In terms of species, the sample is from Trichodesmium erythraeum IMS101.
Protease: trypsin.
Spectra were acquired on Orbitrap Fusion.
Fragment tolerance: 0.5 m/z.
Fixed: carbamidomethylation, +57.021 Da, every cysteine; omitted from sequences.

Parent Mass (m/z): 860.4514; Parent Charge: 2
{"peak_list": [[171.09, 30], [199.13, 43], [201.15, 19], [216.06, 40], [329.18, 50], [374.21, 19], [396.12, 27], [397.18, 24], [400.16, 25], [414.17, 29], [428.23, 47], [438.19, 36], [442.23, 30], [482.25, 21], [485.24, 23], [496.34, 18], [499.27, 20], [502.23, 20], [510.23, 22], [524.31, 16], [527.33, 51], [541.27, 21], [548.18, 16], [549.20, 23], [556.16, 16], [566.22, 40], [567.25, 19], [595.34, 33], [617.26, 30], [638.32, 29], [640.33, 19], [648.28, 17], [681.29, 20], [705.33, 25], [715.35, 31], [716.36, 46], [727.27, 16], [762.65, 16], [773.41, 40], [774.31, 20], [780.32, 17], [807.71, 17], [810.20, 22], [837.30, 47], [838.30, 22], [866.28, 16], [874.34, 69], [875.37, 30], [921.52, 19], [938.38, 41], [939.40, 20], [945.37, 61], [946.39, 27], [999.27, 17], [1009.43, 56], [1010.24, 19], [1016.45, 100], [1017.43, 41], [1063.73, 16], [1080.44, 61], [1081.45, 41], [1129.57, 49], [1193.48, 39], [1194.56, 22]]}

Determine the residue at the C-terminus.
K = lysine.

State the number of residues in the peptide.
Peptide length = 17 residues.

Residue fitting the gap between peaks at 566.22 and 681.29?
Difference 115.07, in line with aspartate (D) (residue mass 115.03).

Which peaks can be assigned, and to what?
438.19 [y4]; 566.22 [y5]; 681.29 [y6]; 780.32 [y7]; 837.30 [y8]; 938.38 [y9]; 1009.43 [y10]; 1080.44 [y11]; 1193.48 [y12]; 199.13 [b2]; 414.17 [b4]; 527.33 [b5]; 640.33 [b6]; 548.18 [y5-H2O]; 549.20 [y5-NH3]; 396.12 [b4-H2O]; 510.23 [b5-NH3]; 171.09 [a2]; 499.27 [a5]; 567.25 [y5 iso1]; 838.30 [y8 iso1]; 939.40 [y9 iso1]; 1010.24 [y10 iso1]; 1081.45 [y11 iso1]; 1194.56 [y12 iso1]

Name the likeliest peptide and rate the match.
VVTNLLAATGVDQM[+15.9949]GSK [very high]

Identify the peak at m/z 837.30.
mz=837.30; ion=y8; description=the last 8 residues (GVDQMGSK), charge 1+

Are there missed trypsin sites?
Zero.

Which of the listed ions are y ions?
y4, y5, y6, y7, y8, y9, y10, y11 and y12.

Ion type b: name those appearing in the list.
b2, b4, b5 and b6.